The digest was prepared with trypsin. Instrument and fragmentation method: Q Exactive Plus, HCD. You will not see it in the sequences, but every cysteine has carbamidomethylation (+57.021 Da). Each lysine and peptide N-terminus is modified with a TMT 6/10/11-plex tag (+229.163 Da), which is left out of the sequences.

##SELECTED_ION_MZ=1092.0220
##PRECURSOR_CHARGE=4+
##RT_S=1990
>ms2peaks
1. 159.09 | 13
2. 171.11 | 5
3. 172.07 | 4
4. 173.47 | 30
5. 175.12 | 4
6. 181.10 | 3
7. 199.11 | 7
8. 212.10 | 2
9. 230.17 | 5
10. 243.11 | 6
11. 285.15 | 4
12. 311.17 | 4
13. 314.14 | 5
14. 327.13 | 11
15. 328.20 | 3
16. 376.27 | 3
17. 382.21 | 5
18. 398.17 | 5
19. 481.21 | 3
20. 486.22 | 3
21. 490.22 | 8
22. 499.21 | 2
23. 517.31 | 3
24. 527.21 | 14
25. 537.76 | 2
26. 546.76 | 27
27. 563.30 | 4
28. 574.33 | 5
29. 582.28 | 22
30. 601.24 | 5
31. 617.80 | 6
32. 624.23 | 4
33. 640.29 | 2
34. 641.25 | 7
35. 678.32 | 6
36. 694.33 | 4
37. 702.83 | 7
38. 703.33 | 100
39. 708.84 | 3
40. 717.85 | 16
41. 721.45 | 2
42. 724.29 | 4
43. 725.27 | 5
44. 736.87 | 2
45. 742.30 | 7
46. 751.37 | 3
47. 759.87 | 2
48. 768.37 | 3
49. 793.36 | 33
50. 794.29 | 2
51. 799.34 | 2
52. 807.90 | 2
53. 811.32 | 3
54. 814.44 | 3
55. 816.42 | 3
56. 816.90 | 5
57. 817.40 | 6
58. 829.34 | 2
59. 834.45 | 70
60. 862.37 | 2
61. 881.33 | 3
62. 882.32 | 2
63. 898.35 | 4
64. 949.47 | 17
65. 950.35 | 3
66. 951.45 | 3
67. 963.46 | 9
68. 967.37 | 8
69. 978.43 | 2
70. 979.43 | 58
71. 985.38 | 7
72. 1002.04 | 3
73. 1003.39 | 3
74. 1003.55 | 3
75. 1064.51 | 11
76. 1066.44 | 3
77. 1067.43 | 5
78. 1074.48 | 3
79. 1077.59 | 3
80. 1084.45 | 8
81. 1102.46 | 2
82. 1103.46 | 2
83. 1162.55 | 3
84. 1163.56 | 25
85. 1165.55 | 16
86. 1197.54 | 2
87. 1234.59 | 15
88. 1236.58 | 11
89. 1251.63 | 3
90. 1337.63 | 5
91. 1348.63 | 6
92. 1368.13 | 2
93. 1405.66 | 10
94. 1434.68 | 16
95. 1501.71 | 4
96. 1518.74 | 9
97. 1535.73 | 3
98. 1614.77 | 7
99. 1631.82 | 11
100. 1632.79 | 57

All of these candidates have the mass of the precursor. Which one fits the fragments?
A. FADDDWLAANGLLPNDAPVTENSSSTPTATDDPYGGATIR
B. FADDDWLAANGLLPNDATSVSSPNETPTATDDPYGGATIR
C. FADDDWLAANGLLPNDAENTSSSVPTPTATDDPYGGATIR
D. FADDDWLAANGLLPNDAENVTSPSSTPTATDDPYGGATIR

C, sequence FADDDWLAANGLLPNDAENTSSSVPTPTATDDPYGGATIR.

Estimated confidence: 0.99
What each peak is:
m/z 175.12: y_1
m/z 517.31: y_5
m/z 574.33: y_6
m/z 834.45: y_8
m/z 949.47: y_9
m/z 1064.51: y_10
m/z 1165.55: y_11
m/z 1236.58: y_12
m/z 1337.63: y_13
m/z 1434.68: y_14
m/z 717.85: y_14^2
m/z 1535.73: y_15
m/z 768.37: y_15^2
m/z 1632.79: y_16
m/z 816.90: y_16^2
m/z 951.45: y_37^4
m/z 563.30: b_3
m/z 678.32: b_4
m/z 793.36: b_5
m/z 979.43: b_6
m/z 1163.56: b_8
m/z 1234.59: b_9
m/z 1348.63: b_10
m/z 1405.66: b_11
m/z 1518.74: b_12
m/z 1631.82: b_13
m/z 708.84: y_14-H2O^2
m/z 1501.71: b_12-NH3
m/z 171.11: internal GL
m/z 172.07: internal NG
m/z 181.10: internal PT-H2O
m/z 199.11: internal PT
m/z 212.10: internal PN
m/z 243.11: internal ANG
m/z 285.15: internal NGL
m/z 314.14: internal AANG
m/z 327.13: internal PND
m/z 398.17: internal PNDA
m/z 486.22: internal PTATD
m/z 527.21: internal PNDAE
m/z 601.24: internal PTATDD
m/z 641.25: internal PNDAEN
m/z 159.09: immonium W
m/z 230.17: tag ion
m/z 817.40: y_16^2 13C